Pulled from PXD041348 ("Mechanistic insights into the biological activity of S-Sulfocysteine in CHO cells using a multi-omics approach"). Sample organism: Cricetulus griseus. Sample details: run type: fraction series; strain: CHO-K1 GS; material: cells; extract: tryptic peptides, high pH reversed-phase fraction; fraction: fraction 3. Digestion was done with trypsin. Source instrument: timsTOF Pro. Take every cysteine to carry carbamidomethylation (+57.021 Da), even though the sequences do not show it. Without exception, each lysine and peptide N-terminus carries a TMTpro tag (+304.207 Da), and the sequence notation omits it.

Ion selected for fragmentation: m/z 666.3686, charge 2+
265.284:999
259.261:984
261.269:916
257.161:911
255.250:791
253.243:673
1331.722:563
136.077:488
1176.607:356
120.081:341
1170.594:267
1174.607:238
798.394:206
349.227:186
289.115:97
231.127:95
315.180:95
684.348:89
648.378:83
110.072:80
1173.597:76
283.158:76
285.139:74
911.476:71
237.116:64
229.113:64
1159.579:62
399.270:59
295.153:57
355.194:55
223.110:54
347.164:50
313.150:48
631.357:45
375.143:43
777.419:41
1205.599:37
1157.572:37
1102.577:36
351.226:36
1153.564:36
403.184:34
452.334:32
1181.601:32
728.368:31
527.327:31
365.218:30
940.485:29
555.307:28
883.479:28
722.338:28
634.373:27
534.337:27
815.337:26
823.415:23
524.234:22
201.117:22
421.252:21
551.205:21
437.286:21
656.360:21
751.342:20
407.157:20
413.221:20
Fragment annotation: [(421.252, "y3 +FVR"), (534.337, "y4 +L"), (648.378, "y5 +N"), (777.419, "y6 +E"), (940.485, "y7 +Y"), (555.307, "b2 +SY"), (684.348, "b3 +E"), (798.394, "b4 +N"), (911.476, "b5 +L"), (257.161, "y2-NH3"), (631.357, "y5-NH3"), (656.360, "a3"), (883.479, "a5"), (1331.722, "precursor"), (407.157, "int YEN"), (120.081, "F immonium"), (136.077, "Y immonium")]
Top candidate: SYENLFVR (firm)
Mods: only the fixed ones
Calculated monoisotopic mass: 1330.7206 Da
Precursor error: +1.5 ppm
Backbone bonds with an ion: 5 of 7
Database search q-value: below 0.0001
Residues whose order the peaks leave open: F6-R8